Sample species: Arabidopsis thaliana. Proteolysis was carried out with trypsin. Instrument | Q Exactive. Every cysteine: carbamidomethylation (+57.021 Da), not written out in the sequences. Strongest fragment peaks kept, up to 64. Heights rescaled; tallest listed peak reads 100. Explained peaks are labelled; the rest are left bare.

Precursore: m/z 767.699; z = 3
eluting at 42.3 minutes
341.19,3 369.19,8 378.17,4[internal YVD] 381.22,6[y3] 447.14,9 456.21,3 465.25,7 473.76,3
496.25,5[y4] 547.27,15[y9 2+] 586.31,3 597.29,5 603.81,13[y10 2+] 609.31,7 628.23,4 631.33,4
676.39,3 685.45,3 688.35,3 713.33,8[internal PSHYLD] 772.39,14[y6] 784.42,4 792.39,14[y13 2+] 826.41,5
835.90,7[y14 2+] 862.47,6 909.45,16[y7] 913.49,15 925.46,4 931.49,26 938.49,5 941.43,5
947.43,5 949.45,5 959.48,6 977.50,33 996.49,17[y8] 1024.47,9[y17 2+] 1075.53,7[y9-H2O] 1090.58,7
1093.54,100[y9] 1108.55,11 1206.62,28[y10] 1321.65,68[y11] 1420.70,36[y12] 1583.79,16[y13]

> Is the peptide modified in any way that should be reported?
None.

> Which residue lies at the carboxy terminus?
Lysine, written K.

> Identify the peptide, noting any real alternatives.
GPVDDFSYVDLPSHYLDSFK 99%

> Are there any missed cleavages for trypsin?
None were missed.

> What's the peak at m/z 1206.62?
That's y10 at m/z 1206.62, in other words the last 10 residues (LPSHYLDSFK), charge 1+.

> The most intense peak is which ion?
The signal at m/z 1093.54 is annotated y9: the last 9 residues (PSHYLDSFK), charge 1+.